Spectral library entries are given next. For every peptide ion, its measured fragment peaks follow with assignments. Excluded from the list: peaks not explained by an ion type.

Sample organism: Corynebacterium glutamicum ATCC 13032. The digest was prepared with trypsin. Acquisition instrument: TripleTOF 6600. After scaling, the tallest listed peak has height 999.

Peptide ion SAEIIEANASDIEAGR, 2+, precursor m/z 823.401
159.078 ... 680 b2
175.115 ... 160 y1
288.121 ... 999 b3
545.301 ... 519 y5
747.365 ... 280 y7
932.430 ... 240 y9
1003.472 ... 650 y10
1114.517 ... 355 y11-H2O
1132.525 ... 610 y11
1227.618 ... 70 y12-H2O
1245.603 ... 555 y12
Confidence in the match: 0.99